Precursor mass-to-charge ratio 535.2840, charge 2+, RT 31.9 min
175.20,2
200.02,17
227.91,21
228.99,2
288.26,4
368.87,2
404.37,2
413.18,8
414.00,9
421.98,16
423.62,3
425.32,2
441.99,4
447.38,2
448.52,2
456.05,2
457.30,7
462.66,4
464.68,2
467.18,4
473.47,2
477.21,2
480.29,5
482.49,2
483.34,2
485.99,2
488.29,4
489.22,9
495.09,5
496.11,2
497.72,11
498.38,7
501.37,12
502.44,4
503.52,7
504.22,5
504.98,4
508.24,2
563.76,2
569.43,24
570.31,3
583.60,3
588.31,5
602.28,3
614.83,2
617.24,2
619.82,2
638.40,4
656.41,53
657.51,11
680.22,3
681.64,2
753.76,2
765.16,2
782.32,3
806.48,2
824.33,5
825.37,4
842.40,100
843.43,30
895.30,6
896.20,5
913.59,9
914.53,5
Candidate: (+57.02)-VAWSGSHIR (confidence 85%) / something else (confidence 15%)
Modified residues: carbamidomethylation on the N-terminus; Theoretical neutral mass: 1068.5465 Da; Precursor mass error: +6.5 ppm; From protein: Ryanodine receptor 2 (Ryr2, E9Q401); Protein positions: 282-290; Organism: Mus musculus; Measured neutral mass: 1068.553 Da; Order not fixed by the main ion series: G5-S6
Ion assignments: y7 = 842.40, y6 = 656.41, y7 iso1 = 843.43, y5 = 569.43, b2 = 227.91, a2 = 200.02, y7^2+ = 421.98, b4 = 501.37, y6 iso1 = 657.51, b3 = 414.00, y8 = 913.59, y8 iso1 = 914.53, y2 = 288.26, y6-18 = 638.40, b4 iso1 = 502.44, y5 iso1 = 570.31, b7 = 782.32, y1 = 175.20, y3 = 425.32

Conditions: The sample was prepared from Mus musculus. Digest: trypsin. MS instrument: LTQ Orbitrap Discovery | fragmentation: CID. Low-resolution MS/MS; allow 0.5 m/z on fragment masses.